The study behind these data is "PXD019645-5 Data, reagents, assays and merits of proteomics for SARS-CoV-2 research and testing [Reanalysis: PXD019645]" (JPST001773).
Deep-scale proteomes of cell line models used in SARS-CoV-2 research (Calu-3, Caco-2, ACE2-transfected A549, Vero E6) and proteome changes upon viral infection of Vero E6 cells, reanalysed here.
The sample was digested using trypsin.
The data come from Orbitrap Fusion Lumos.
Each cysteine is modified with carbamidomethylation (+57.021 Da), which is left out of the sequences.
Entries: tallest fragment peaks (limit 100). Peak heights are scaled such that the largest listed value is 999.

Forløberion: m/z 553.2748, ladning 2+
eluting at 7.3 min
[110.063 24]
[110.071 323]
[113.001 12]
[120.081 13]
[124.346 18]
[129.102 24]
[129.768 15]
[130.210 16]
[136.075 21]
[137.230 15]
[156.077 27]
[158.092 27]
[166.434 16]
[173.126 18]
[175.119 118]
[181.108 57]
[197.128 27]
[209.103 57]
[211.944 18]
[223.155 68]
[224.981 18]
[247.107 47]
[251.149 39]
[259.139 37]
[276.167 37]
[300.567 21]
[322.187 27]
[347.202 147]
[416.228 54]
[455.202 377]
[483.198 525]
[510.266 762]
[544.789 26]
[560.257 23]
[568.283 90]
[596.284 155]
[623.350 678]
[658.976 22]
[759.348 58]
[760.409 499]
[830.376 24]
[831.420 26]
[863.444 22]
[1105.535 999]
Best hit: (pyro)-QYAHIYATR - 0.99
Mods: cyclisation to pyroglutamate on the N-terminus
Chemical formula: C51H72N14O14
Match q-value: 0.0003
Order not shown by the fragments: Q1-Y2
Marked peaks: 1105.535 = p, 510.266 = y4, 623.350 = y5, 483.198 = b4, 760.409 = y6, 455.202 = a4, 110.071 = Imm-H, 596.284 = b5, 347.202 = y3, 175.119 = y1, 568.283 = a5, 223.155 = int(HI-CO), 759.348 = b6, 181.108 = int(AH-CO), 209.103 = int(AH), 416.228 = y7(2+), 247.107 = a2, 251.149 = int(HI), 276.167 = y2, 259.139 = y2-NH3, 322.187 = int(AHI), 158.092 = y1-NH3, 830.376 = b7, 136.075 = Imm-Y